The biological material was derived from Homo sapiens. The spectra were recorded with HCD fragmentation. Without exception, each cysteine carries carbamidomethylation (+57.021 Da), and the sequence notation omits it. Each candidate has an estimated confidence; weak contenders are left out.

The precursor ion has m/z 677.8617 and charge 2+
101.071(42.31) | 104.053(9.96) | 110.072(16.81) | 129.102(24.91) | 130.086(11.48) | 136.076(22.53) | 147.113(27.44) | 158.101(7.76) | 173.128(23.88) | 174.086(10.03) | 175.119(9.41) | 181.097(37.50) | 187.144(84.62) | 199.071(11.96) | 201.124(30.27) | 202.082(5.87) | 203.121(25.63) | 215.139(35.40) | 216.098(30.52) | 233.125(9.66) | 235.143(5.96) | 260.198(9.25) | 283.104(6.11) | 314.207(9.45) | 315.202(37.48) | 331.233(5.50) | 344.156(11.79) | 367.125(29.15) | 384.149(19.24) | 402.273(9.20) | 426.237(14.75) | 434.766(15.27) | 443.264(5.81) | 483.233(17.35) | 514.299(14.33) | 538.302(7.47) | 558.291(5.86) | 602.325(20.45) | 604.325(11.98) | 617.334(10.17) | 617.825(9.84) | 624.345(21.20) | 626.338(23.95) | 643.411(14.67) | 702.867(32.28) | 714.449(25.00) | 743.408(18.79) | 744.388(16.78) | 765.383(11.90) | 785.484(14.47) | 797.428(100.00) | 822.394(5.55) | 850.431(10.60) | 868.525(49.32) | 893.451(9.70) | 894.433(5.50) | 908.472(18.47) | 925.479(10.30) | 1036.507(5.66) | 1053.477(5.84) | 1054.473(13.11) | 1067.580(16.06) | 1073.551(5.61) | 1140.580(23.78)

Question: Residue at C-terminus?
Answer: Lysine, symbol K.

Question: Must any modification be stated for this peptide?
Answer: Modifications to report: none.

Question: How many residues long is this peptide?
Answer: 12 amino acid residues.

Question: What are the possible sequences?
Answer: TLSQQPWAQPAK
How sure: near certain, 99%

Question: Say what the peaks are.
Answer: 101.071 immonium Q | 129.102 y1-H2O | 130.086 y1-NH3 | 147.113 y1 | 187.144 a2 | 201.124 y2-NH3 | 215.139 b2 | 315.202 y3 | 344.156 int(SQQ) | 426.237 y4-NH3 | 443.264 y4 | 483.233 int(QPWA) | 514.299 y5 | 558.291 b5 | 797.428 y7 | 1140.580 y10

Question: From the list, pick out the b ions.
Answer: b2 and b5.

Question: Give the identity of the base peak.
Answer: m/z 797.428 is y7: the last 7 residues (PWAQPAK), charge 1+.

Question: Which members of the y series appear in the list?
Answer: y1, y3, y4, y5, y7 and y10.